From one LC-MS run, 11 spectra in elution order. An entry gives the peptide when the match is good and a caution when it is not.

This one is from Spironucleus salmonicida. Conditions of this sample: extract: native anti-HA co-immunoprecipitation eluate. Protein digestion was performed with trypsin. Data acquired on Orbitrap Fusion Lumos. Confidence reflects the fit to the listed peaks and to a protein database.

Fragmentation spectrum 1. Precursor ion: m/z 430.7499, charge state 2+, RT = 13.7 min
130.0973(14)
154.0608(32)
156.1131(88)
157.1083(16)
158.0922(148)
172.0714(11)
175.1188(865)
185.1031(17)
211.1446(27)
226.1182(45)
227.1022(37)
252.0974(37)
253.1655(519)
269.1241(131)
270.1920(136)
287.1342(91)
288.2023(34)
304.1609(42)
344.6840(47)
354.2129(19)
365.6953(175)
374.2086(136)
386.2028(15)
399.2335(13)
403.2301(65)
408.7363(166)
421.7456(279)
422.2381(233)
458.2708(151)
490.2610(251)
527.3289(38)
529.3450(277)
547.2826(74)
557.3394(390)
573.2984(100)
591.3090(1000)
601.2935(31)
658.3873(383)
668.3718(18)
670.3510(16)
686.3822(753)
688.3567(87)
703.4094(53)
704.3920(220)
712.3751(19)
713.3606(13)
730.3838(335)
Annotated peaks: {"157.1083": "y1-H2O", "158.0922": "y1-NH3", "175.1188": "y1", "253.1655": "b2-NH3", "270.1920": "b2", "287.1342": "y2-NH3", "304.1609": "y2", "354.2129": "b3-NH3", "365.6953": "y6-NH3++", "374.2086": "y6++", "386.2028": "y3-NH3", "403.2301": "y3", "421.7456": "p-H2O++", "422.2381": "p-NH3++", "458.2708": "b4", "490.2610": "y4", "529.3450": "a5", "557.3394": "b5", "573.2984": "y5-H2O", "591.3090": "y5", "658.3873": "a6", "668.3718": "b6-H2O", "686.3822": "b6", "730.3838": "y6-NH3"}
Possible sequences:
- LRTSVER, 98%

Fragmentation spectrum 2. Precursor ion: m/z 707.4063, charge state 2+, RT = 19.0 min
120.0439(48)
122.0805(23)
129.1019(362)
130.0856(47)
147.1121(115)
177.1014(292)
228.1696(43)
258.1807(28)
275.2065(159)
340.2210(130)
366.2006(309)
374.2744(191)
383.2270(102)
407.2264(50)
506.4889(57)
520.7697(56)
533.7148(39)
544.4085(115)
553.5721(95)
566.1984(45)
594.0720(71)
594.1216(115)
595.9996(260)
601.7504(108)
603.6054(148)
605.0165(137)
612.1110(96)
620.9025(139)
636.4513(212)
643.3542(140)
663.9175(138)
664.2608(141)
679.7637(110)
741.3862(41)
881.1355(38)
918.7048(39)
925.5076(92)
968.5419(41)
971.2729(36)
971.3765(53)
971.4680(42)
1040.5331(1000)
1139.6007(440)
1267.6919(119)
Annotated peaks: {"129.1019": "y1-H2O", "130.0856": "y1-NH3", "147.1121": "y1", "258.1807": "y2-NH3", "275.2065": "y2", "374.2744": "y3", "520.7697": "b9++", "925.5076": "b8", "1040.5331": "b9", "1139.6007": "b10", "1267.6919": "b11"}
Possible sequences:
- IGEIRNIEDVKK, 80%

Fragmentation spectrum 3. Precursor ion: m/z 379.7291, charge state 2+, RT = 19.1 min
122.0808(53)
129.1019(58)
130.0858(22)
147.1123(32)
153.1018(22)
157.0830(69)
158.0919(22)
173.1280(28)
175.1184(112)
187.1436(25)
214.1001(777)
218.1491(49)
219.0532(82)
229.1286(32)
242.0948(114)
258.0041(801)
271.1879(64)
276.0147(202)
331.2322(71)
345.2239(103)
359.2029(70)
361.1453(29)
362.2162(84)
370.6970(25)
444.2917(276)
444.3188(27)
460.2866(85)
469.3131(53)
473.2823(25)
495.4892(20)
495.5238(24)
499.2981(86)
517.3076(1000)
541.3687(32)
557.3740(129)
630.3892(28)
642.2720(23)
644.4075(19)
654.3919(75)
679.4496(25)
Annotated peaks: {"158.0919": "y1-NH3", "175.1184": "y1", "345.2239": "y3", "444.2917": "y4", "557.3740": "y5", "644.4075": "y6"}
Possible sequences:
- NSIVIGR, 90%

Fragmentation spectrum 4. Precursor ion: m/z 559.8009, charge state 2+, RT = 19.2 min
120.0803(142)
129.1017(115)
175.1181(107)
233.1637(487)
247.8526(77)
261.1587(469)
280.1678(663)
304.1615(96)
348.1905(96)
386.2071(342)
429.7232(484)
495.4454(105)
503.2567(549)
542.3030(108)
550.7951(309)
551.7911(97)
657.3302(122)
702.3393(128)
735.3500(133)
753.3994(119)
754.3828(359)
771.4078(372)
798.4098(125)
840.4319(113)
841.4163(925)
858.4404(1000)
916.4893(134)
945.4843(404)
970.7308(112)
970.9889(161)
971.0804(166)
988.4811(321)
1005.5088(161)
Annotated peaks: {"120.0803": "immonium F", "175.1181": "y1", "233.1637": "a2", "261.1587": "b2", "280.1678": "y4++", "304.1615": "y2", "348.1905": "b3", "386.2071": "y6++", "429.7232": "y7++", "503.2567": "y8++", "542.3030": "y4-NH3", "550.7951": "p-H2O++", "657.3302": "y5-NH3", "753.3994": "y6-H2O", "754.3828": "y6-NH3", "771.4078": "y6", "798.4098": "b7-NH3", "840.4319": "y7-H2O", "841.4163": "y7-NH3", "858.4404": "y7", "988.4811": "y8-NH3", "1005.5088": "y8"}
Possible sequences:
- IFSPDVRER, 95%

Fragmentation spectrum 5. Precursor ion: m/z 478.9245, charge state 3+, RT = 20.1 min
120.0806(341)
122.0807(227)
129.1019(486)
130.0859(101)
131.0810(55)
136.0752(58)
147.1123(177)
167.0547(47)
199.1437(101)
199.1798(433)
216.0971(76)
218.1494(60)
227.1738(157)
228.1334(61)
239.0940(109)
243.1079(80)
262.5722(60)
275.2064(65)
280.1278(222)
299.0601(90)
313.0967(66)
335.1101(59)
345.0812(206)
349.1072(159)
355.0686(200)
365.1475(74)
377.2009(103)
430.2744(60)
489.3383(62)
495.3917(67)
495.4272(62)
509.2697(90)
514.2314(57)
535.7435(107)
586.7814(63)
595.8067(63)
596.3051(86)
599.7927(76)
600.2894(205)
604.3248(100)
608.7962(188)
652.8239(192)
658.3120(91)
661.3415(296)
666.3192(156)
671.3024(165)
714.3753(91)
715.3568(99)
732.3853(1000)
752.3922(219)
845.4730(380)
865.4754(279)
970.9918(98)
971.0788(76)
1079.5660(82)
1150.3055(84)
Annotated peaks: {"129.1019": "y1-H2O", "130.0859": "y1-NH3", "136.0752": "immonium Y", "147.1123": "y1", "218.1494": "y2", "228.1334": "b2", "509.2697": "y4", "595.8067": "y10-NH3++", "596.3051": "y10-NH3++ isotope", "652.8239": "y11-NH3++", "661.3415": "y11++", "752.3922": "y6", "865.4754": "y7", "1079.5660": "y9"}
Possible sequences:
- LNQDVLDKYQAK, 99%

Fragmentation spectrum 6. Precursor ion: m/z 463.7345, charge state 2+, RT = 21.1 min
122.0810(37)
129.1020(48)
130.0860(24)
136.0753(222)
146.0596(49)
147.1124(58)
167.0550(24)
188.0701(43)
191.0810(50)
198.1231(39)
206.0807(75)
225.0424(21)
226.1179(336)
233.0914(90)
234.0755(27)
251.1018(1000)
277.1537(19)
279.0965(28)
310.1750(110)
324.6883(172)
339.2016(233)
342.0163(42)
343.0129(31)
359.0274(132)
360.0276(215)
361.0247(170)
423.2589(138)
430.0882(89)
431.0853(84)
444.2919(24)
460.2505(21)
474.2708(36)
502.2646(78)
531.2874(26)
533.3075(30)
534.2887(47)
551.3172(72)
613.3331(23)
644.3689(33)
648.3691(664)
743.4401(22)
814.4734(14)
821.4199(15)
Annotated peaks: {"129.1020": "y1-H2O", "130.0860": "y1-NH3", "136.0753": "immonium Y", "147.1124": "y1", "198.1231": "internal PQ-CO", "226.1179": "internal PQ", "251.1018": "a2", "277.1537": "internal IY", "279.0965": "b2", "310.1750": "y2", "324.6883": "y5++", "339.2016": "internal PQI", "423.2589": "y3", "502.2646": "internal YPQI", "533.3075": "y4-H2O", "534.2887": "y4-NH3", "551.3172": "y4", "648.3691": "y5"}
Possible sequences:
- DYPQIYK, 90%

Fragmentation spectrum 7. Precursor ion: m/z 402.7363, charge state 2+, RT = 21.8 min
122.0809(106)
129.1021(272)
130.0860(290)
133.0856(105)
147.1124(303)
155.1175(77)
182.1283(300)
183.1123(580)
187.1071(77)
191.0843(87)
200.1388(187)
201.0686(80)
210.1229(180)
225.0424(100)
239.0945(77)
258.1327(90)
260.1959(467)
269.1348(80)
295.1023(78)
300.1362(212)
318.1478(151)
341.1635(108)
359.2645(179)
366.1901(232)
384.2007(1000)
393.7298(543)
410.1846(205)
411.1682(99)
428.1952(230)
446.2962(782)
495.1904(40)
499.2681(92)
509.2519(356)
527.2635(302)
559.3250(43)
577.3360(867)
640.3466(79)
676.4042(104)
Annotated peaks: {"129.1021": "y1-H2O", "130.0860": "y1-NH3", "147.1124": "y1", "187.1071": "internal SV", "200.1388": "a2", "210.1229": "b2-H2O", "260.1959": "y2", "300.1362": "internal VMS-H2O", "318.1478": "internal VMS", "341.1635": "b3-H2O", "359.2645": "y3", "393.7298": "p-H2O++", "428.1952": "b4-H2O", "446.2962": "y4", "527.2635": "b5-H2O", "559.3250": "y5-H2O", "577.3360": "y5", "640.3466": "b6-H2O", "676.4042": "y6"}
Possible sequences:
- QVMSVLK, 99%

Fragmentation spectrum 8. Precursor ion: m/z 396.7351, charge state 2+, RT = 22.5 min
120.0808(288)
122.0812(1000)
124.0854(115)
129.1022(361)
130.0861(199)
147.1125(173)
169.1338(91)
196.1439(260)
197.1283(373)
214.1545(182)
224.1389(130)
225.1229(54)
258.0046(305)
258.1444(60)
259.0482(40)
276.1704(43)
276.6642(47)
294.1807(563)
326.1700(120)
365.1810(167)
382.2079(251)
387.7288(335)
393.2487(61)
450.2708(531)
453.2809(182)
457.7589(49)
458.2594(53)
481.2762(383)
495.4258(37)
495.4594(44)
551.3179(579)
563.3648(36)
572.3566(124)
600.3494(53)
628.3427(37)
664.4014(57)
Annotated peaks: {"120.0808": "immonium F", "129.1022": "y1-H2O", "130.0861": "y1-NH3", "147.1125": "y1", "214.1545": "a2", "224.1389": "b2-H2O", "225.1229": "b2-NH3", "258.1444": "internal TGV", "276.1704": "y2-H2O", "294.1807": "y2", "326.1700": "b3-NH3", "382.2079": "b4-H2O", "387.7288": "p-H2O++", "393.2487": "y3", "450.2708": "y4", "481.2762": "b5-H2O", "551.3179": "y5", "628.3427": "b6-H2O", "664.4014": "y6"}
Possible sequences:
- QLTGVFK, 99%

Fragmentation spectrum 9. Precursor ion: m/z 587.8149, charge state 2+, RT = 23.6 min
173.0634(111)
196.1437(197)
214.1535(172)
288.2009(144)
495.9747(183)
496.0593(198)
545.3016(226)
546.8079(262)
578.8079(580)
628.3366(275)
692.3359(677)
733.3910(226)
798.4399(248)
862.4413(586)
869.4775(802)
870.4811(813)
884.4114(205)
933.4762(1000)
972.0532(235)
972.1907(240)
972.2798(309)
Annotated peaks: {"214.1535": "a2", "288.2009": "y2", "545.3016": "y4", "578.8079": "p-H2O++", "628.3366": "y5-CH4SO", "692.3359": "y5", "798.4399": "y7-CH4SO", "862.4413": "y7", "869.4775": "y8-CH4SO", "870.4811": "y8-CH4SO isotope", "933.4762": "y8"}
Possible sequences:
- QLAGLM[+15.9949]QELR, 95%

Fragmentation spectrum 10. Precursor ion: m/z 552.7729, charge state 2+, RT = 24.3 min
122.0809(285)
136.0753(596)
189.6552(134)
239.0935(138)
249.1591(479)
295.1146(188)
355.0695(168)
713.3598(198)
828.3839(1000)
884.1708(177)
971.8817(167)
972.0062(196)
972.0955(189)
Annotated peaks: {"136.0753": "immonium Y", "249.1591": "a2", "713.3598": "y6", "828.3839": "y7"}
Possible sequences:
- YLDANFYAK, 65%

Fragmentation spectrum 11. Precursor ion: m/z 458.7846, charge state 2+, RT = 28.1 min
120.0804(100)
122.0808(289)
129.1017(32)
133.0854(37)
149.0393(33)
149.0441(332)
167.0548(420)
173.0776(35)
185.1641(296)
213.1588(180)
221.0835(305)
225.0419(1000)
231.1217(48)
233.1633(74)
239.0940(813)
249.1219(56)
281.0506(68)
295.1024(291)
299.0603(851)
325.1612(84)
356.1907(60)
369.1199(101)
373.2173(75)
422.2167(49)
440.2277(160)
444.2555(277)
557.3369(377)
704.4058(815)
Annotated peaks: {"120.0804": "immonium F", "185.1641": "a2", "213.1588": "b2", "356.1907": "y3-NH3", "373.2173": "y3", "444.2555": "y4", "557.3369": "y5", "704.4058": "y6"}
Possible sequences:
- VLFLAPTR, 90%